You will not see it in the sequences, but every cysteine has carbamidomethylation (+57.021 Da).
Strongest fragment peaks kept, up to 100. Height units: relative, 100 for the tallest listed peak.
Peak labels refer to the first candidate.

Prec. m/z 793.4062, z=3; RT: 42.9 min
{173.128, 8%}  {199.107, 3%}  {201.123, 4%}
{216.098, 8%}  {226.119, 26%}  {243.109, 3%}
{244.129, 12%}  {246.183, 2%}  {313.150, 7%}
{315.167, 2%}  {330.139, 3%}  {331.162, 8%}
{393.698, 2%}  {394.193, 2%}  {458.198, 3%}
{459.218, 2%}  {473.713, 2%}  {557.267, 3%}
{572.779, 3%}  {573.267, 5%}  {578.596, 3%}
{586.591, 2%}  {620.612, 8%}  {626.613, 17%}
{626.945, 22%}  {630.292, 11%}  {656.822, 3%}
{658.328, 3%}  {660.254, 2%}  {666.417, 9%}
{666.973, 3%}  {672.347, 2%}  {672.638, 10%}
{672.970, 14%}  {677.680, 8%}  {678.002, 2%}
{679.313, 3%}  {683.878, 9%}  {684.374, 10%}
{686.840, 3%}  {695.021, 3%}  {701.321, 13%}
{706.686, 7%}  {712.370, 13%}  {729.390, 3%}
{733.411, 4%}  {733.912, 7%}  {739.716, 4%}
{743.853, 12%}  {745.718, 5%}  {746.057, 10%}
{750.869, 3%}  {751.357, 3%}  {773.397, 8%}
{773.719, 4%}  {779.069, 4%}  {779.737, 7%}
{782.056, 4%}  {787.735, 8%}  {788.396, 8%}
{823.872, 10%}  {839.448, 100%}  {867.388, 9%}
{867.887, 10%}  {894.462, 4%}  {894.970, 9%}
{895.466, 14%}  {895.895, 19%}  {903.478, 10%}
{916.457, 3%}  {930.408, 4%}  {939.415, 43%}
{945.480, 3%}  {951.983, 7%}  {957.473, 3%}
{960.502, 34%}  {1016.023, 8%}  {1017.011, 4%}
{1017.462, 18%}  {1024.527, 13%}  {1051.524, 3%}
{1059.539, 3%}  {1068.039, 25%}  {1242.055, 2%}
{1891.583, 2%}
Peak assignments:
246.183	y2 +VK
683.878	y13++
733.411	y14++ +V
839.448	y16++ +PD
903.478	y17++ +Q
960.502	y18++ +N
1024.527	y19++ +Q
1068.039	y20++ +S
712.370	y20+++
244.129	b2 +[Carbamyl]-TV
331.162	b3 +S
459.218	b4 +Q
573.267	b5 +N
701.321	b6 +Q
894.462	y17-H2O++
894.970	y17-NH3++
951.983	y18-NH3++
1016.023	y19-NH3++
1059.539	y20-NH3++
226.119	b2-H2O
313.150	b3-H2O
787.735	precursor-NH3+++
173.128	int. SI-CO
201.123	int. SI
216.098	int. SQ
243.109	int. QN
315.167	int. VSQ
330.139	int. SQN
458.198	int. SQNQ
684.374	y13++ M+1
733.912	y14++ M+1
895.466	y17-NH3++ M+1
Top candidate: [Carbamyl]-TVSQNQPDVSHTSRPSPSIAVK (fairly high)
Modifications: carbamylation on the N-terminus | Molecular formula: C99H164N32O36 | Share of listed intensity explained: 52% | Species: Homo sapiens | Measured neutral mass: 2377.197 Da | Order not fixed by the main ion series: T1-V2, P7-D8, S10-A20, V21-K22

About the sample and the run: Sample from Homo sapiens. The sample: strain: U2OS; treatment: hydroxyurea; time: 2 h; extract: His10-SUMO-2 conjugate purification (denaturing). The proteins had been digested by trypsin. Spectra were acquired by HCD fragmentation.